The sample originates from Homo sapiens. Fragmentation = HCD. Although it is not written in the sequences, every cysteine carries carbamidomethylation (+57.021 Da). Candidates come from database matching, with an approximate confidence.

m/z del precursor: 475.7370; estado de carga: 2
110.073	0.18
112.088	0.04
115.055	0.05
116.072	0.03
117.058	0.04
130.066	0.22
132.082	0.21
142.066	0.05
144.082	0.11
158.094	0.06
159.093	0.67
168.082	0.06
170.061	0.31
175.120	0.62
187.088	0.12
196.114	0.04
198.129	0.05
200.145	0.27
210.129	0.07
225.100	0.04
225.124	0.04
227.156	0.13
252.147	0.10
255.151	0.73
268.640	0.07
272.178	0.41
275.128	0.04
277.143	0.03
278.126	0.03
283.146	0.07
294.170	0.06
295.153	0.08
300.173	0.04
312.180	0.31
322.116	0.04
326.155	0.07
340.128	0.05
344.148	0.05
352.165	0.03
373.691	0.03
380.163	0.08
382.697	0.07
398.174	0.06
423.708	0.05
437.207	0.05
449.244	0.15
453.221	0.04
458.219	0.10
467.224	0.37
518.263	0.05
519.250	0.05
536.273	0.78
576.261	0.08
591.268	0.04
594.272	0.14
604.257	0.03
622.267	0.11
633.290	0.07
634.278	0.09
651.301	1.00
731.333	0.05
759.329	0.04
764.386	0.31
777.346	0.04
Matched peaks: y1 +R = 175.120, y2 +H = 312.180, y3 +H = 449.244, y4 +S = 536.273, y4(2+) = 268.640, y5 +D = 651.301, y5(2+) = 326.155, y6 +L = 764.386, y6(2+) = 382.697, b2 +WL = 300.173, y1-NH3 = 158.094, y2-H2O = 294.170, y2-NH3 = 295.153, y4-H2O = 518.263, y4-NH3 = 519.250, y5-H2O = 633.290, y5-NH3 = 634.278, y6-H2O(2+) = 373.691, a2 = 272.178, prec-NH3(2+) = 467.224, internal SH = 225.100, internal HH = 275.128, internal DSH-H2O = 322.116, internal DSH = 340.128, imm(H) = 110.073, imm(R-NH3) = 112.088, imm(W) = 159.093
Top hit: WLDSHHR
Conf.: 0.99
PTMs: none; Precursor error: +8.0 ppm; Intensity explained: 60%; Backbone bonds with an ion: 6 of 6; Protein: 3-hydroxyanthranilate 3,4-dioxygenase (HAAO, P46952); Residues: 186-192; Taxon: Homo sapiens; Residues whose order the peaks leave open: none